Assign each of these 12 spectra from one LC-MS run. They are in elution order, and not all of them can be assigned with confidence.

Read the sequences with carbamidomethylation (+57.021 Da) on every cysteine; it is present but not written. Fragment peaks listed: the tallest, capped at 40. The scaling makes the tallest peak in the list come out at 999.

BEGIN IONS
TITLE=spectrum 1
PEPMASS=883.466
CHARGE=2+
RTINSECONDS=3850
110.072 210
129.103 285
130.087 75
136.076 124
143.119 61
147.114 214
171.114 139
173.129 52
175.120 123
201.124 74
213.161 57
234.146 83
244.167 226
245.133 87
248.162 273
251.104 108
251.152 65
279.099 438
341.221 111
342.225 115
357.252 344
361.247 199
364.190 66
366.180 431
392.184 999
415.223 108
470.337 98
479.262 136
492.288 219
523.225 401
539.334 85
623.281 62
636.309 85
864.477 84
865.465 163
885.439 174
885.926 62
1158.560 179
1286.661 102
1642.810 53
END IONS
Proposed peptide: DLHIKPETPEELESK picked at isotope +1
How sure: 80%
Other candidates: nothing close
Neutral mass: 1764.917 Da (M+1 peak)
What each peak is:
147.11: y1
234.15: y2
1158.56: y10
1286.66: y11
366.18: b3
479.26: b4
129.10: y1-H2O
130.09: y1-NH3
201.12: a2
110.07: imm. H

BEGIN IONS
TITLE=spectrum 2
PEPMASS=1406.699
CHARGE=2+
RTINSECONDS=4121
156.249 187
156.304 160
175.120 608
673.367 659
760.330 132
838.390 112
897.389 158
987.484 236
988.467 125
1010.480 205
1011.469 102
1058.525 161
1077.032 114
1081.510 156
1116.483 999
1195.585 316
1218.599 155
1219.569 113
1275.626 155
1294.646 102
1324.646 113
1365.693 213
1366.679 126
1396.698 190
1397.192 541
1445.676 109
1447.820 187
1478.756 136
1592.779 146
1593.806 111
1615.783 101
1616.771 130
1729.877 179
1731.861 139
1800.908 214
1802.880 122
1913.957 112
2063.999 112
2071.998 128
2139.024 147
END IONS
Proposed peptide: YPNQQEHLAHNIAVHAAGADAAIQDR picked at isotope +2
How sure: 99%
Other candidates: nothing close
PTMs: none
Neutral mass: 2811.383 Da (M+2 peak)
Order not shown by the fragments: Y1-P2, Q4-E6, H10-N11, A17-D20, A21-D25
What each peak is:
175.12: y1
673.37: y6
987.48: y10
1058.53: y11
1195.59: y12
1294.65: y13
1365.69: y14
1478.76: y15
1729.88: y17
1800.91: y18
1913.96: y19
1218.60: y23^2
1275.63: y24^2
760.33: b6
897.39: b7
1010.48: b8
1081.51: b9
1445.68: b12
1615.78: b14
1396.70: precursor-H2O^2
1397.19: precursor-NH3^2

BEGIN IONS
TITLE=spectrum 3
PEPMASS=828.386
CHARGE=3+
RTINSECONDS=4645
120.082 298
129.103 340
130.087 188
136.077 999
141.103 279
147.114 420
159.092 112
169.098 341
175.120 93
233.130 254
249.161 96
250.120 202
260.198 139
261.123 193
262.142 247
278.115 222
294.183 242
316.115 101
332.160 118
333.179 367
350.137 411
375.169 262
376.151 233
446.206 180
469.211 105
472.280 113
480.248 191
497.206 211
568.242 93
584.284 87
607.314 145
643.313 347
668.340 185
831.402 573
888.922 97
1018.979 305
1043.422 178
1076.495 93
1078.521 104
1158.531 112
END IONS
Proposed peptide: APYNPYDPNDTRPPGGYPSEFK picked at isotope +1
How sure: 90%
Other candidates: nothing close
PTMs: none
Neutral mass: 2482.136 Da (M+1 peak)
Order not shown by the fragments: A1-P2, P5-Y6, P8-D10, T11-R12, P13-Y17, P18-E20
What each peak is:
147.11: y1
294.18: y2
607.31: y5
1078.52: y10
668.34: y12^2
831.40: y15^2
888.92: y16^2
1018.98: y18^2
169.10: b2
332.16: b3
446.21: b4
129.10: y1-H2O
130.09: y1-NH3
141.10: a2
233.13: internal PY-CO
250.12: internal YN-CO
261.12: internal PY
278.12: internal YN
375.17: internal PYN
376.15: internal PYD
584.28: internal PNDTR
120.08: imm. F
136.08: imm. Y

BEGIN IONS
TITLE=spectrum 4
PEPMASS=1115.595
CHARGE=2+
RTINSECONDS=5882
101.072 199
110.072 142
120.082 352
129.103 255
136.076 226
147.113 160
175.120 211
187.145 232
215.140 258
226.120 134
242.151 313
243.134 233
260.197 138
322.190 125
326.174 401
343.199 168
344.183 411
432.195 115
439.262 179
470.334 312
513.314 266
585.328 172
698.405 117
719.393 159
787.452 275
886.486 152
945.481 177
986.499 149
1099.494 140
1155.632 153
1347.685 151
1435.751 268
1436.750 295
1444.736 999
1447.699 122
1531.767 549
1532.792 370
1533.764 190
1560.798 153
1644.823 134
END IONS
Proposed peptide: LETIQLSPGSTSNNPSTLELK picked at isotope +1
How sure: 90%
Other candidates: nothing close
PTMs: none
Neutral mass: 2229.175 Da (M+1 peak)
Order not shown by the fragments: L1-E2, I4-Q5, G9-N14, P15-E19
What each peak is:
147.11: y1
260.20: y2
787.45: y7
1347.69: y13
1444.74: y14
1531.77: y15
243.13: b2
344.18: b3
585.33: b5
698.41: b6
129.10: y1-H2O
326.17: b3-H2O
439.26: b4-H2O
215.14: a2
242.15: internal IQ
343.20: internal TIQ
101.07: imm. Q

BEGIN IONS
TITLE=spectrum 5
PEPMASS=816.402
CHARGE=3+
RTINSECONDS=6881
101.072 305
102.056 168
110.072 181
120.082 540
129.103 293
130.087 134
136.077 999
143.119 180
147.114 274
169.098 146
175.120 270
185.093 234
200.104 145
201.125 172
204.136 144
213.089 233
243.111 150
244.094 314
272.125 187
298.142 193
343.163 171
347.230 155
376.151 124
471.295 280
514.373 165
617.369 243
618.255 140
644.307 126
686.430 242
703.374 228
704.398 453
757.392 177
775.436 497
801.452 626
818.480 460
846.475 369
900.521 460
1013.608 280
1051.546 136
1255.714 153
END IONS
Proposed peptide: QAPAEFLNQDEEDLAASGAAASLK picked at isotope +1
How sure: 90%
Other candidates: nothing close
PTMs: none
Neutral mass: 2446.184 Da (M+1 peak)
Order not shown by the fragments: Q1-A2, P3-F6, N8-L14, G18-A21, S22-L23
What each peak is:
147.11: y1
347.23: y3
617.37: y7
704.40: y8
775.44: y9
846.48: y10
200.10: b2
644.31: b6
757.39: b7
129.10: y1-H2O
130.09: y1-NH3
201.13: y4-NH3^2
471.30: y5-H2O
101.07: a1
298.14: internal PAE
102.06: imm. E
120.08: imm. F

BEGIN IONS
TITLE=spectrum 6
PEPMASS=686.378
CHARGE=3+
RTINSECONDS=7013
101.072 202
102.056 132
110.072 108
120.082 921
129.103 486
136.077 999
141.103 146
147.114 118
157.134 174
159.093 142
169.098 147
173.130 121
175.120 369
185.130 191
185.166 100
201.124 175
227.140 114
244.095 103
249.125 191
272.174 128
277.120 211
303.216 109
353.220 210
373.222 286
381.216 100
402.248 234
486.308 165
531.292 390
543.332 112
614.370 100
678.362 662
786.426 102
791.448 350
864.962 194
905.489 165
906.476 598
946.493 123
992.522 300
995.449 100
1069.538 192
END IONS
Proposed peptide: LALDQWETVDASLKPTLR picked at isotope +1
How sure: 40%
Other candidates: nothing close
Neutral mass: 2056.112 Da (M+1 peak)
What each peak is:
175.12: y1
486.31: y4
185.13: b2
157.13: a2
101.07: imm. Q
102.06: imm. E
159.09: imm. W

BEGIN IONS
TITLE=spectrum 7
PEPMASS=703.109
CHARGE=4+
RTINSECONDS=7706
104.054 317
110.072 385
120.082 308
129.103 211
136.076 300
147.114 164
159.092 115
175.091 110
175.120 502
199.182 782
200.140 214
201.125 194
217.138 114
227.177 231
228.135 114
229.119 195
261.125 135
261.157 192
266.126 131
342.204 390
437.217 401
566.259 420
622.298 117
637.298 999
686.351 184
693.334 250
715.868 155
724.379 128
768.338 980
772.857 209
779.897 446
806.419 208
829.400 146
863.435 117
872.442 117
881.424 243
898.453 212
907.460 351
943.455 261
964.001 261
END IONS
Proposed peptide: LADHGQAILCTIHQPSALIMAEFDR picked at isotope +2
How sure: 99%
Other candidates: nothing close
PTMs: only the fixed ones
Neutral mass: 2808.407 Da (M+2 peak)
Order not shown by the fragments: L1-H4, G5-Q6, L9-H13, P15-A17, E22-D24
What each peak is:
175.12: y1
566.26: y4
637.30: y5
768.34: y6
881.42: y7
437.22: b4
622.30: b6
693.33: b7
806.42: b8
715.87: b13^2
779.90: b14^2
907.46: b17^2
964.00: b18^2
724.38: b20^3
863.44: b16-NH3^2
898.45: b17-H2O^2
199.18: internal IL-CO
227.18: internal IL
266.13: internal HQ
104.05: imm. M
110.07: imm. H
120.08: imm. F

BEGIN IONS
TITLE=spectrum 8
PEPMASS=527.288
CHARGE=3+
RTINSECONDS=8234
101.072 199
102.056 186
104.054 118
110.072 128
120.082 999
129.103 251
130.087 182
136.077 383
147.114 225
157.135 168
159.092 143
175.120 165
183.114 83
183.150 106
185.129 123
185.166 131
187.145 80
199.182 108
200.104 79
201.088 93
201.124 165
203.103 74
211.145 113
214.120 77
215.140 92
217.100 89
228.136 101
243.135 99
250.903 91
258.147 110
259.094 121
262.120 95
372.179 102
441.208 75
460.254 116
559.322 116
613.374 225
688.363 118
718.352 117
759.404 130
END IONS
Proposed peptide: FNMSLLLAEVNAQK picked at isotope +2
How sure: 90%
Other candidates: nothing close
PTMs: none
Neutral mass: 1578.842 Da (M+2 peak)
Order not shown by the fragments: F1-N2, M3-L7, N11-Q13
What each peak is:
147.11: y1
460.25: y4
559.32: y5
688.36: y6
759.40: y7
262.12: b2
129.10: y1-H2O
130.09: y1-NH3
258.15: y2-NH3
101.07: imm. Q
102.06: imm. E
104.05: imm. M
120.08: imm. F

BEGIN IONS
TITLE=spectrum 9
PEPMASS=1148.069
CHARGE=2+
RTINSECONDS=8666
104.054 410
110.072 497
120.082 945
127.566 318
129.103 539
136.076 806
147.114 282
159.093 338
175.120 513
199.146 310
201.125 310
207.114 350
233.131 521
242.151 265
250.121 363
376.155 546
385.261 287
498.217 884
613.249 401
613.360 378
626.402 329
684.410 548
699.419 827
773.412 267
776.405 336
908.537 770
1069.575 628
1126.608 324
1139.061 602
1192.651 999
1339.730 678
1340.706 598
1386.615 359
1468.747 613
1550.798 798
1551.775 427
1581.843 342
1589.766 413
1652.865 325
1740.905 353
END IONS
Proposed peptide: RLPELIADAFQAQLDDYCR picked at isotope +1
How sure: 75%
Other candidates: nothing close
Neutral mass: 2294.123 Da (M+1 peak)
What each peak is:
175.12: y1
498.22: y3
613.25: y4
1386.62: y11
908.54: b8
1126.61: b10
1139.06: precursor-NH3^2
120.08: imm. F
136.08: imm. Y

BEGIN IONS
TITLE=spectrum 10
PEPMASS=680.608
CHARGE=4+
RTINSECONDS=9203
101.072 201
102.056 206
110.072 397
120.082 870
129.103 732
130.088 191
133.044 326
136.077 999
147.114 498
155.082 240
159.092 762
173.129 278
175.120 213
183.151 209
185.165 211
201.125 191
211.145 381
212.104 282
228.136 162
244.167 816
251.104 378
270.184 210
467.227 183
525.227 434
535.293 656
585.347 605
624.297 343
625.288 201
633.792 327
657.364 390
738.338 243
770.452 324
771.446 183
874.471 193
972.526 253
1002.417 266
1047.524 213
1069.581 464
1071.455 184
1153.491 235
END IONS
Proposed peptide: HCGGIVGGWDNLLGVIPGGSSVPIMPK picked at isotope +2
How sure: 90%
Other candidates: nothing close
PTMs: only the fixed ones
Neutral mass: 2718.403 Da (M+2 peak)
Order not shown by the fragments: H1-I5, W9-N11, L13-I16, G18-S20, S21-V22, P23-M25
What each peak is:
147.11: y1
244.17: y2
585.35: y5
771.45: y7
972.53: y10
1069.58: y11
535.29: y11^2
525.23: b5
624.30: b6
738.34: b8
1153.49: b11
633.79: b12^2
129.10: y1-H2O
130.09: y1-NH3
155.08: internal PG
183.15: internal IP-CO
211.15: internal IP
212.10: internal PGG
228.14: internal NL
270.18: internal GIV
110.07: imm. H
133.04: imm. C(cam)
159.09: imm. W

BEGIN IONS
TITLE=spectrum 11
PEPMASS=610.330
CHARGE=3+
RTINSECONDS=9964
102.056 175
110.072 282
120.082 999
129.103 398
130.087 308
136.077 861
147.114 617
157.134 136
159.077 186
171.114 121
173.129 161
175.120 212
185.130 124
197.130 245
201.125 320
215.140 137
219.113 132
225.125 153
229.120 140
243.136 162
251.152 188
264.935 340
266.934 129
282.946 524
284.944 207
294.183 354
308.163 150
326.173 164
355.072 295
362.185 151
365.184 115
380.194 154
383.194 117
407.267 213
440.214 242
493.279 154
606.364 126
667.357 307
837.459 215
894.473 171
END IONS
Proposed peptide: HLEIIYDINYFFLK picked at isotope +1
How sure: 80%
Other candidates: nothing close
Neutral mass: 1827.968 Da (M+1 peak)
What each peak is:
147.11: y1
407.27: y3
251.15: b2
380.19: b3
493.28: b4
606.36: b5
129.10: y1-H2O
130.09: y1-NH3
362.19: b3-H2O
201.13: internal DI-CO
215.14: internal LE-CO
225.13: internal LE-H2O
229.12: internal DI
243.14: internal LE
102.06: imm. E
110.07: imm. H
120.08: imm. F
136.08: imm. Y

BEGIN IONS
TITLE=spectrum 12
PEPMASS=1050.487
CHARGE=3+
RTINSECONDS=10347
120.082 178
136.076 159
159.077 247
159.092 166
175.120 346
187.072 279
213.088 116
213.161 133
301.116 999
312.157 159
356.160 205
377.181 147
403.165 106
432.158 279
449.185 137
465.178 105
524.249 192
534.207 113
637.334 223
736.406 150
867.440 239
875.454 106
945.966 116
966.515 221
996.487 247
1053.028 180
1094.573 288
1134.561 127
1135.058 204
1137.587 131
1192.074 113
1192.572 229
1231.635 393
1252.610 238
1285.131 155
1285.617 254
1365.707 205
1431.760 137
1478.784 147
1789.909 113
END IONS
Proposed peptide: DANMFWDYLTSNEESIHQVMVLFSDR picked at isotope +2
How sure: 99%
Other candidates: nothing close
PTMs: none
Neutral mass: 3148.439 Da (M+2 peak)
Order not shown by the fragments: D1-A2, F5-W6, S11-E14, S15-I16, S24-D25
What each peak is:
175.12: y1
377.18: y3
524.25: y4
637.33: y5
736.41: y6
867.44: y7
966.52: y8
1094.57: y9
1231.64: y10
1431.76: y12
945.97: y16^2
996.49: y17^2
1053.03: y18^2
1134.56: y19^2
1192.07: y20^2
187.07: b2
301.12: b3
432.16: b4
159.08: a2
213.16: internal VL
449.19: internal FWD
465.18: internal WDY
120.08: imm. F
136.08: imm. Y
159.09: imm. W
1135.06: y19^2+i
1192.57: y20^2+i

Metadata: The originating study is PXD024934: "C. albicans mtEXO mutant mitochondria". The sample was taken from Candida albicans. The sample: material: isolated mitochondria; extract: FASP trypsin digest. The digest was prepared with trypsin. Measured on LTQ Orbitrap Elite (HCD).